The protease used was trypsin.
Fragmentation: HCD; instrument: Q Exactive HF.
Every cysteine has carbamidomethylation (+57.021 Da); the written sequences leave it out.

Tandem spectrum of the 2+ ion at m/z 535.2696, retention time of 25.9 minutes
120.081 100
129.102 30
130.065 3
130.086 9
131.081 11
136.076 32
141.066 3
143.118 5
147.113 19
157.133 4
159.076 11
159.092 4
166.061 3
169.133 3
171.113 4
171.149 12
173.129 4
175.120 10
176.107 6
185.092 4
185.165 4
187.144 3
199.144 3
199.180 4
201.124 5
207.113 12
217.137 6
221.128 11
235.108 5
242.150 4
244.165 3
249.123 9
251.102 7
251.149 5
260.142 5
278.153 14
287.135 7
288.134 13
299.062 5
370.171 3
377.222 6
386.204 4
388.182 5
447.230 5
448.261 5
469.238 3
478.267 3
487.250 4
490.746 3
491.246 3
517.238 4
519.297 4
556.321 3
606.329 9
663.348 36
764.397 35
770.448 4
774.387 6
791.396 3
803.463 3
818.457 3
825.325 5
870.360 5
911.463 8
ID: SAFTGSAAVMK (0.60); alternatively ASFTGSAAVMK (0.30)
Another sequence also explains some of the peaks.
Peak identities under the best match: 120.081: imm. F; 663.348: y7; 764.397: y8; 129.102: y1-H2O; 147.113: y1; 278.153: y2; 288.134: b3-H2O; 159.076: b2; 131.081: a2; 221.128: int(FT-CO); 130.086: y1-NH3; 249.123: int(FT); 606.329: y6; 911.463: y9; 287.135: int(GSAA); 377.222: y3; 447.230: y9-H2O++; 143.118: int(AV-CO); 260.142: y2-H2O; 448.261: y4; 519.297: y5; 171.113: int(AV); 242.150: int(AAV); 141.066: b2-H2O